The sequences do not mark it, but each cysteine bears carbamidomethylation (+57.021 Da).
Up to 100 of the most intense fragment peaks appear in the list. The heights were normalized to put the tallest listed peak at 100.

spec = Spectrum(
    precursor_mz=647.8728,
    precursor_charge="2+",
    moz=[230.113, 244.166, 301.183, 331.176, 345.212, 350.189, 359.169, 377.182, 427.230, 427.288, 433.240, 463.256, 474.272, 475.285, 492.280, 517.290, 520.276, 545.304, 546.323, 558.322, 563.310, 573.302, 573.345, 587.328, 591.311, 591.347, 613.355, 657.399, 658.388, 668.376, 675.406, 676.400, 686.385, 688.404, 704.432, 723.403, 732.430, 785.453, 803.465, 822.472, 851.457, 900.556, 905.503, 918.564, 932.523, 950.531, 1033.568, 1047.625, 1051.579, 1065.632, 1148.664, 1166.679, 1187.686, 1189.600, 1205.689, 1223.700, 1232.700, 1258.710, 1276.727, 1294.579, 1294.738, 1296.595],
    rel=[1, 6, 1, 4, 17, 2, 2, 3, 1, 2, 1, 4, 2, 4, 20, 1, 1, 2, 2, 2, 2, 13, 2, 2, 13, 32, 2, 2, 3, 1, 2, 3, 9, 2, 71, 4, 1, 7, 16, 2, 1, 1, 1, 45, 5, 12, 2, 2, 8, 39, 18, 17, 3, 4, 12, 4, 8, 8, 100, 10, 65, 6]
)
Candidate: AGTFK(hib)LVFTPK (prob. 90%)
Molecular formula: C63H99N13O16; Error: -1.7 ppm; Share of listed intensity explained: 71%; Backbone bonds with an ion: 9 of 10; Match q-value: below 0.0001; Taxon: Mus musculus; Measured neutral mass: 1293.731 Da; Order not shown by the fragments: P10-K11
Ion assignments: 230.113: b3, 244.166: y2, 345.212: y3, 359.169: b4-H2O, 377.182: b4, 427.288: int K(hib)LV, 463.256: int TFK(hib), 474.272: y4-H2O, 492.280: y4, 517.290: b9-H2O²⁺, 520.276: int GTFK(hib), 573.302: b5-H2O, 591.311: b5, 591.347: y5, 686.385: b6-H2O, 704.432: y6, 785.453: b7-H2O, 803.465: b7, 900.556: y7-H2O, 918.564: y7, 932.523: b8-H2O, 950.531: b8, 1033.568: b9-H2O, 1047.625: y8-H2O, 1051.579: b9, 1065.632: y8, 1148.664: y9-H2O, 1166.679: y9, 1205.689: y10-H2O, 1223.700: y10, 1294.738: precursor

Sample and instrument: Organism(s): Mus musculus. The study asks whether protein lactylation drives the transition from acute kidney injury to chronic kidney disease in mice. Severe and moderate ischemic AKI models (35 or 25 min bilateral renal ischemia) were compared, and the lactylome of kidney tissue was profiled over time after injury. Recorded for this sample: material: kidney. Digestion protease: trypsin. What were the spectra measured on? timsTOF Pro. Charge deconvolution was applied to those fragments whose charge was readable.